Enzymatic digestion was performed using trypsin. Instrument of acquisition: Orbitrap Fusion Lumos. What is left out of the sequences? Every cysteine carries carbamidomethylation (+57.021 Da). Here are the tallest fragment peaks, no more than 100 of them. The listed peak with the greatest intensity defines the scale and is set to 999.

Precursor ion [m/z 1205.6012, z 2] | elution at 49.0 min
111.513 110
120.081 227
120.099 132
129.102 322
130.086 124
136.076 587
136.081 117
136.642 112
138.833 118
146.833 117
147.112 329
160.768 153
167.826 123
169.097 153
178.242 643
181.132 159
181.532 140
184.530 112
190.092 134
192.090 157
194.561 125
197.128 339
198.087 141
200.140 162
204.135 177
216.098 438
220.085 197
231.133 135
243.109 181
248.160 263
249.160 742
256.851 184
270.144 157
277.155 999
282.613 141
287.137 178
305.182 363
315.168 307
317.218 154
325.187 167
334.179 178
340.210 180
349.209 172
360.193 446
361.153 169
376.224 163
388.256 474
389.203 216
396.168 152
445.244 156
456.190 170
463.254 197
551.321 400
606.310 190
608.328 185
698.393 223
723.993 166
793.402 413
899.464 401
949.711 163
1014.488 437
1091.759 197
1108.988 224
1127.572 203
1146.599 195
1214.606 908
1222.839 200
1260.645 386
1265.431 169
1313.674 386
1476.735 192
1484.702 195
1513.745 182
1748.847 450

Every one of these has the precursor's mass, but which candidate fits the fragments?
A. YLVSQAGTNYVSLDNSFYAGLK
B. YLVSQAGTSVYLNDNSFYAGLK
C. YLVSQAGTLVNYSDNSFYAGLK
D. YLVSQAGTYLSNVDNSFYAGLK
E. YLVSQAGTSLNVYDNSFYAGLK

YLVSQAGTNYVSLDNSFYAGLK, choice A.

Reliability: 99%
Assigned peaks: 120.08 -> immonium F, 129.10 -> y1-H2O, 130.09 -> y1-NH3, 136.08 -> immonium Y, 147.11 -> y1, 198.09 -> int SQ-H2O, 216.10 -> int SQ, 249.16 -> a2, 277.16 -> b2, 287.14 -> int SQA, 315.17 -> int VSQ, 317.22 -> y3, 376.22 -> b3, 388.26 -> y4, 445.24 -> b4-H2O, 463.25 -> b4, 551.32 -> y5, 698.39 -> y6, 899.46 -> y8, 1014.49 -> y9, 1127.57 -> y10, 1214.61 -> y11, 1313.67 -> y12, 1476.74 -> y13, 1748.85 -> y16